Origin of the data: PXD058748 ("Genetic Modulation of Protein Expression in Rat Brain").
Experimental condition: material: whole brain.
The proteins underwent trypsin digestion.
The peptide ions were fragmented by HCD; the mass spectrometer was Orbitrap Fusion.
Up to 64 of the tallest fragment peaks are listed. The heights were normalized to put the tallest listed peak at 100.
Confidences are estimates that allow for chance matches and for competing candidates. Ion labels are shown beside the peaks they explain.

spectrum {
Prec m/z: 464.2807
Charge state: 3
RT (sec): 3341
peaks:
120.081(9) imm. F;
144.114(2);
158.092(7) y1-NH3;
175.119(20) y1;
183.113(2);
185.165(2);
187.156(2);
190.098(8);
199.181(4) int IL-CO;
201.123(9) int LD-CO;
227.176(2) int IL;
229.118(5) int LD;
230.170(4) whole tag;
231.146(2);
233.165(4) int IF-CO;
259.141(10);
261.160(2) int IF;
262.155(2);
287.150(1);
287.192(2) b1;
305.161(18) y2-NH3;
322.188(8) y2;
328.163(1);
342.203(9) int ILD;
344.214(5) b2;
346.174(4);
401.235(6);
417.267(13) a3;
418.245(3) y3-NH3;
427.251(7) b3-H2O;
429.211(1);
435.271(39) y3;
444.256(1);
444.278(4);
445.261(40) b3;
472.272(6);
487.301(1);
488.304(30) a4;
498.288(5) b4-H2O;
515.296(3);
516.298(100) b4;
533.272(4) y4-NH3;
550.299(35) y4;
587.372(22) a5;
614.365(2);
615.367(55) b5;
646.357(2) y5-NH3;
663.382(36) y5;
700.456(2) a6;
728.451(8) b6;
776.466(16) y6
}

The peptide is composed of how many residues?
Residue count: 11.

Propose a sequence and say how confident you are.
1. (tmt)-GGTAVILDIFR: 99%

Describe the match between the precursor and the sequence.
The error is +1.4 ppm relative to the theoretical m/z of 464.2800.

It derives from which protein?
N-terminal EF-hand calcium-binding protein 2 (Necab2, F1LQY6), residues 63 to 73.

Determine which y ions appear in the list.
y1, y2, y3, y4, y5 and y6.

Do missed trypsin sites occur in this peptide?
No missed cleavages.